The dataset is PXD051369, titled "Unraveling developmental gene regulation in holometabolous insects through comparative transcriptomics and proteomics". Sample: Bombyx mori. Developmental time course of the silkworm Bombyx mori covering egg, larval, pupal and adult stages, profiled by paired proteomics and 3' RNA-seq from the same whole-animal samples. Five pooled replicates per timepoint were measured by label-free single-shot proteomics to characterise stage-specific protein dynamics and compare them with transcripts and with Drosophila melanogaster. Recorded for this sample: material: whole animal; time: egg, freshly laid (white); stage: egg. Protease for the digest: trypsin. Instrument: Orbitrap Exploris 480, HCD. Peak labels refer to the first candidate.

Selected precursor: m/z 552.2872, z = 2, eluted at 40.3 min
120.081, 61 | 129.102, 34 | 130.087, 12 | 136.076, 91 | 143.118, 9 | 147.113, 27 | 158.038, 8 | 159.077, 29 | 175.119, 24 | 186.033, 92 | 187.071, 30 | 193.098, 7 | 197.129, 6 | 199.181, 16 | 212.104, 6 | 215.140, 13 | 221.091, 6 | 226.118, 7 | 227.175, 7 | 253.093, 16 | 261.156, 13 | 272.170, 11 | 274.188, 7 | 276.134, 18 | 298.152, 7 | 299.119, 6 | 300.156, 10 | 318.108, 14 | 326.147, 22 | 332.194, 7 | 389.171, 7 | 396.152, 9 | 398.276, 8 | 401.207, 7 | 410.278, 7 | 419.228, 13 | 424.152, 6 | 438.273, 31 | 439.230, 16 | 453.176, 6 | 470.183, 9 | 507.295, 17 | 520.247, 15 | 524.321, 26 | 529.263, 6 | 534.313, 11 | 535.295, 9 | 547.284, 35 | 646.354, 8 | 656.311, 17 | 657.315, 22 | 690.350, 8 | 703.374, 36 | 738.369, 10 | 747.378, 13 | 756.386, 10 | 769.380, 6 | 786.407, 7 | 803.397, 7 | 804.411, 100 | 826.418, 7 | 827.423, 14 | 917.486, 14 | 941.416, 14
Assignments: 129.10 = y1-H2O+; 130.09 = y1-NH3+; 147.11 = y1+; 159.08 = a2+; 187.07 = b2+; 261.16 = y2+; 300.16 = b3+; 332.19 = y3+; 401.21 = b4+; 419.23 = y4+; 547.28 = y6+; 646.35 = y7+; 703.37 = y8+; 786.41 = y9-H2O+
Best hit: DAITGVGASANK (almost certain)
PTMs: none | Mass error: -1.8 ppm | Intensity explained: 23% | Bond coverage: 9 of 11 | Species: Bombyx mori | Order not fixed by the main ion series: D1-A2, G7-A8